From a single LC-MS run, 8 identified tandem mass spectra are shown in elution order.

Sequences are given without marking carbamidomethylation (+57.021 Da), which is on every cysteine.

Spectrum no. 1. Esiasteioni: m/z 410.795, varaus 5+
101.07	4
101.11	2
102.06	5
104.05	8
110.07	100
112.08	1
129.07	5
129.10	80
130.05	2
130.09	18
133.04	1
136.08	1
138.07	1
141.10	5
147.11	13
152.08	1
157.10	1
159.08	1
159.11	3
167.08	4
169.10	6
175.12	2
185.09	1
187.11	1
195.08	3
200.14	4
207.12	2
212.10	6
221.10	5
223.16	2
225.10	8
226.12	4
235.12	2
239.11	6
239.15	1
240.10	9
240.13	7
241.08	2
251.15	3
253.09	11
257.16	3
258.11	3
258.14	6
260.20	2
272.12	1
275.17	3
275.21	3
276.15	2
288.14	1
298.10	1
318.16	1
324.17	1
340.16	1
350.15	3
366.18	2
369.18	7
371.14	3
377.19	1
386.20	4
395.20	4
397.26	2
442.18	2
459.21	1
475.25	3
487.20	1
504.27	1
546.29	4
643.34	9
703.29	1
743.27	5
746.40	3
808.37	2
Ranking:
1. HSVAHKEGECHDSSVDKK (confidence 90%)
Labelled peaks: K immonium at 101.11, E immonium at 102.06, H immonium at 110.07, y1-H2O at 129.10, y1-NH3 at 130.09, C(cam) immonium at 133.04, y1 at 147.11, y3-NH3++ at 187.11, b2 at 225.10, internal SVA-H2O at 240.13, internal SVA at 258.14, y2 at 275.21, b3 at 324.17, b4-H2O at 377.19, b7-H2O++ at 386.20, b4 at 395.20

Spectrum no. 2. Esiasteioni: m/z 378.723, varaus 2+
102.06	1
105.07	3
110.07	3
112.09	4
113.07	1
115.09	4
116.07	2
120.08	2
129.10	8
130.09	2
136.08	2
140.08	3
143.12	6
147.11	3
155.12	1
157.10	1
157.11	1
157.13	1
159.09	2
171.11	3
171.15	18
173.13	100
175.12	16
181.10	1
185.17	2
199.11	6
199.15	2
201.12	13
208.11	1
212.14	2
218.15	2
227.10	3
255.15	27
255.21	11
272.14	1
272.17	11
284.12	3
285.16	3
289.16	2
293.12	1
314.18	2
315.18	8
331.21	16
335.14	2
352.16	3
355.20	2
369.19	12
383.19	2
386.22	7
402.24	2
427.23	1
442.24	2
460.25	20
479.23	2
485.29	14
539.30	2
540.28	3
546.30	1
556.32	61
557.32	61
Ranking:
1. SIAVNPR (confidence 99%)
Labelled peaks: R-NH3 immonium at 112.09, internal AV-CO at 143.12, y1-H2O at 157.11, internal AV at 171.11, a2 at 173.13, y1 at 175.12, b2 at 201.12, y2-NH3 at 255.15, y2 at 272.17, internal AVN at 285.16, y3-NH3 at 369.19, y3 at 386.22, y4 at 485.29, y5-NH3 at 539.30, y5 at 556.32

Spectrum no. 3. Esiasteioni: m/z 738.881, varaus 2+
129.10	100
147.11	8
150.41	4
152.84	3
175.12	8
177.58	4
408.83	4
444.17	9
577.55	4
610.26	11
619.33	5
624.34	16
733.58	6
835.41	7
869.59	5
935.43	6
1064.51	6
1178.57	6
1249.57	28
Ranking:
1. VKADIDTDRMNAK (confidence 90%)
Labelled peaks: y1 at 147.11, y5 at 619.33, b6-H2O at 624.34, y7 at 835.41, y11 at 1249.57

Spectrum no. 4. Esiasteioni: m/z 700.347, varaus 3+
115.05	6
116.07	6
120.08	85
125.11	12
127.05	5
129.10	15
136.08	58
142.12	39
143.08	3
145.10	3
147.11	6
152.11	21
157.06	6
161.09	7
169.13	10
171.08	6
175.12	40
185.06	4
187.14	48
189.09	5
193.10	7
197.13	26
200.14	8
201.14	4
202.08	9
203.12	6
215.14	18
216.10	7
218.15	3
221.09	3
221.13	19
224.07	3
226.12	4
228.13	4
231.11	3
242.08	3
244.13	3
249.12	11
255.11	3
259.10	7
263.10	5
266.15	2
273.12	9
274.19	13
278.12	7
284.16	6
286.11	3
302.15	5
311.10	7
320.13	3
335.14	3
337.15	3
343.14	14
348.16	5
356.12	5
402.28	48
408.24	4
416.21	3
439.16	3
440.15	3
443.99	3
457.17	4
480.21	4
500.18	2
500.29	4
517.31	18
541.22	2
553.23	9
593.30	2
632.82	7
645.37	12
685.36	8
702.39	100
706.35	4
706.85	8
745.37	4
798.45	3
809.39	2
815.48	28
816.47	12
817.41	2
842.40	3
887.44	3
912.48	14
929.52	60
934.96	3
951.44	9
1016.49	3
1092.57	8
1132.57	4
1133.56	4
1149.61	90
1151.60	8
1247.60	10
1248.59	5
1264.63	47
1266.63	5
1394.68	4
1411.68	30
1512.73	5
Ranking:
1. LTSNGNTFDGYNLGQDKVR (confidence 99%)
Labelled peaks: F immonium at 120.08, Y immonium at 136.08, internal TS-CO at 161.09, internal TS-H2O at 171.08, y1 at 175.12, a2 at 187.14, internal TS at 189.09, internal GY-CO at 193.10, b2-H2O at 197.13, internal NL-CO at 200.14, internal SN at 202.08, b2 at 215.14, internal NT at 216.10, internal GY at 221.09, internal TF-CO at 221.13, internal NL at 228.13, internal TF-H2O at 231.11, internal DK at 244.13, internal TF at 249.12, internal GNT-H2O at 255.11, internal SNG at 259.10, internal FD at 263.10, internal GNT at 273.12, y2 at 274.19, internal YN at 278.12, b3-H2O at 284.16, internal NGN at 286.11, internal FDG at 320.13, internal GYN at 335.14, y3 at 402.28, y7++ at 408.24, b4 at 416.21, y4-NH3 at 500.29, y4 at 517.31, y11++ at 632.82, y5 at 645.37, y6-NH3 at 685.36, y6 at 702.39, y12++ at 706.35, y7-NH3 at 798.45, y7 at 815.48, y15++ at 842.40, y8-NH3 at 912.48, y8 at 929.52, y9 at 1092.57, y10-NH3 at 1132.57, y10 at 1149.61, y11-NH3 at 1247.60, y11 at 1264.63, y12-NH3 at 1394.68, y12 at 1411.68, y13 at 1512.73

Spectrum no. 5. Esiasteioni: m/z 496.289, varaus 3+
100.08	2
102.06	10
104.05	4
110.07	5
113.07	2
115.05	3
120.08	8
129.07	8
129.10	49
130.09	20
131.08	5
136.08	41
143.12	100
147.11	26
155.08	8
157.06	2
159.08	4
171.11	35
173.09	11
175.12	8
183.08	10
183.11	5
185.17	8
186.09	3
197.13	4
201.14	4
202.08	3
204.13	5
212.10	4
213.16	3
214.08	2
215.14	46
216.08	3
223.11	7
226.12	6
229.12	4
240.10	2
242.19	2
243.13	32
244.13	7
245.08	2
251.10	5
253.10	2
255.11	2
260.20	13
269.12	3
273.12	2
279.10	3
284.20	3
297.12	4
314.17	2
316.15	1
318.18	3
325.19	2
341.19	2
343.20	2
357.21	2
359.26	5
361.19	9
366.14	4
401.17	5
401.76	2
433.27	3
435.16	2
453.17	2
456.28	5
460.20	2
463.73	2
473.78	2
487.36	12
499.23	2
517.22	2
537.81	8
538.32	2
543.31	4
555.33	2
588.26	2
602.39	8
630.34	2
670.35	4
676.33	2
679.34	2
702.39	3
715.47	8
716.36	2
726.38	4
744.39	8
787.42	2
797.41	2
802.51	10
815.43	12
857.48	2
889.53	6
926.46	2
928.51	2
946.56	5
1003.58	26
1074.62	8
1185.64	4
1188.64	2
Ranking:
1. AVLEAGGSSLDKVLK (confidence 99%)
Labelled peaks: E immonium at 102.06, y1-H2O at 129.10, y1-NH3 at 130.09, a2 at 143.12, y1 at 147.11, b2 at 171.11, internal AGG at 186.09, internal GGS at 202.08, y2-H2O at 242.19, y2 at 260.20, internal AGGS at 273.12, b3 at 284.20, internal LEA at 314.17, internal SLD at 316.15, internal DKV at 343.20, internal LDK at 357.21, y3 at 359.26, y7++ at 401.76, internal LDKV at 456.28, y9++ at 473.78, y4 at 487.36, y11++ at 537.81, y5 at 602.39, y6 at 715.47, y7 at 802.51, y8 at 889.53, y9 at 946.56, y10 at 1003.58, y11 at 1074.62, y12-H2O at 1185.64

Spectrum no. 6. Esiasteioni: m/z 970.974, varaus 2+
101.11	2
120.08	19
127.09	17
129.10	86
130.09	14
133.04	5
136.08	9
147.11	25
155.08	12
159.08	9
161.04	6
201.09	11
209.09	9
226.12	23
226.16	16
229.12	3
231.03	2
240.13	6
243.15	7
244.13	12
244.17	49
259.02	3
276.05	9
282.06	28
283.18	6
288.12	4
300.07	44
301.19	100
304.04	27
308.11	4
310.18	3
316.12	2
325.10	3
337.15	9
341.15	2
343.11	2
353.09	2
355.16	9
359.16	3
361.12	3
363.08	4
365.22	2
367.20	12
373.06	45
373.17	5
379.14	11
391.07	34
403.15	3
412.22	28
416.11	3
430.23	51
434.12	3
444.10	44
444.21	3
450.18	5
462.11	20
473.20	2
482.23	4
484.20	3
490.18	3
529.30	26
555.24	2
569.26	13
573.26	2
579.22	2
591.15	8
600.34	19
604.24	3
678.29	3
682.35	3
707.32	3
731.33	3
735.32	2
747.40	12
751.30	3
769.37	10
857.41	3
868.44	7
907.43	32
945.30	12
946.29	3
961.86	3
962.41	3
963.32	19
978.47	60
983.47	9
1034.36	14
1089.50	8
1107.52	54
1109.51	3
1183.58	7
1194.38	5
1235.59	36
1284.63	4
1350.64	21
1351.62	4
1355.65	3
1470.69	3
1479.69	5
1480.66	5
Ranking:
1. INKDDATSIDVSLSDGYK (confidence 90%)
Labelled peaks: K immonium at 101.11, y1-H2O at 129.10, y1-NH3 at 130.09, Y immonium at 136.08, y1 at 147.11, y2 at 310.18, y3 at 367.20, y4 at 482.23, y5 at 569.26, y6 at 682.35, y7 at 769.37, y16++ at 857.41, y8 at 868.44, y9 at 983.47, y11 at 1183.58, y12 at 1284.63, y14 at 1470.69

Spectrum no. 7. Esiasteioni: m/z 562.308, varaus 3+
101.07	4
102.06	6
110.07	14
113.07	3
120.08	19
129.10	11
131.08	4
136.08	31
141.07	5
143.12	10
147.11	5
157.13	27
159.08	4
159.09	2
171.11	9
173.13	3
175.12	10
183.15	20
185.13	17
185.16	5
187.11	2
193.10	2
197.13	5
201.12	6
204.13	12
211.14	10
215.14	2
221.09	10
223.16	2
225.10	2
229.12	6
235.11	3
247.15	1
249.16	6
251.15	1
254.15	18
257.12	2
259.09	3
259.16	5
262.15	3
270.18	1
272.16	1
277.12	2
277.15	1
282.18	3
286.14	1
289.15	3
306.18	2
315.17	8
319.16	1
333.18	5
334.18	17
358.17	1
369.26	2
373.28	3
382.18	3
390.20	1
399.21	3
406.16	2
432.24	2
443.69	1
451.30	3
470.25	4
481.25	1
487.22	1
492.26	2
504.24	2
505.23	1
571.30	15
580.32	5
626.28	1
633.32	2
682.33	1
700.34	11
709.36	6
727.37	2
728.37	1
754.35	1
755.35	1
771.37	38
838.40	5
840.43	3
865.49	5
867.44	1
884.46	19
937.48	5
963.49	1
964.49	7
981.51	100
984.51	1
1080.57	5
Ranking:
1. GTIYGIVPLAETAHSR (confidence 99%)
Labelled peaks: E immonium at 102.06, H immonium at 110.07, a2 at 131.08, Y immonium at 136.08, b2-H2O at 141.07, internal GI-CO at 143.12, internal LA-CO at 157.13, b2 at 159.08, internal GI at 171.11, y1 at 175.12, internal PL-CO at 183.15, internal LA at 185.13, internal YG-CO at 193.10, internal VP at 197.13, internal PL at 211.14, internal TI at 215.14, internal YG at 221.09, internal HS at 225.10, internal IY-CO at 249.16, b3-H2O at 254.15, y2 at 262.15, internal GIV at 270.18, b3 at 272.16, internal IY at 277.15, internal PLA at 282.18, internal IYG at 334.18, y3-NH3 at 382.18, y3 at 399.21, y4 at 470.25, y5 at 571.30, y6-H2O at 682.33, y6 at 700.34, y7-NH3 at 754.35, y7 at 771.37, y8 at 884.46, y9-NH3 at 964.49, y9 at 981.51

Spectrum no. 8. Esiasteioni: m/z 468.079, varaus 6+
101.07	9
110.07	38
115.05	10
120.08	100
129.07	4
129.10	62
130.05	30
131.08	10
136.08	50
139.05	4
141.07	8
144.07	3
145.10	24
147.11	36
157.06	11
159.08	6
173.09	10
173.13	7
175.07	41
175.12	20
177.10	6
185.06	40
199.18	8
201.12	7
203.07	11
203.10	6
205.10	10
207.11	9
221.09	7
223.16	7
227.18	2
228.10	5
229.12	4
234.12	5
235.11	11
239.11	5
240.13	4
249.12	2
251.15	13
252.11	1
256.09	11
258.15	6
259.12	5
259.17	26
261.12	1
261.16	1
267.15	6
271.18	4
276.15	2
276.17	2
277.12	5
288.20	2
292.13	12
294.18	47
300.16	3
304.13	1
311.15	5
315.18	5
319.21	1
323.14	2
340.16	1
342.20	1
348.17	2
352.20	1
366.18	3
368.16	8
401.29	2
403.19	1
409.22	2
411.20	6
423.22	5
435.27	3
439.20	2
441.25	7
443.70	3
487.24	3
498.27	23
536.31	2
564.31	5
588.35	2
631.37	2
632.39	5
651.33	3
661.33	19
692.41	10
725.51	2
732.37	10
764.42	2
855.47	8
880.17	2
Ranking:
1. LHTGLTADTTHLDVDTEKYKEFLR (confidence 90%)
Labelled peaks: H immonium at 110.07, F immonium at 120.08, Y immonium at 136.08, y1 at 175.12, a2 at 223.16, b2 at 251.15, y2-NH3 at 271.18, y2 at 288.20, internal TTH at 340.16, b3 at 352.20, internal HLD at 366.18, b4 at 409.22, y3 at 435.27, y4 at 564.31, y5 at 692.41, y6 at 855.47

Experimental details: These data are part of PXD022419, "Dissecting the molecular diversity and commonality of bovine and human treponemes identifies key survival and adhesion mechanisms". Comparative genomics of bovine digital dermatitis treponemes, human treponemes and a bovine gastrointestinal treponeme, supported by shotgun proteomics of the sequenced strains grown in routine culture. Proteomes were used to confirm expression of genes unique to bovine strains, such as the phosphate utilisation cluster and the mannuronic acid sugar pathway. The sample: material: cell pellet. Protein cleavage by trypsin. Spectra were acquired on Q Exactive.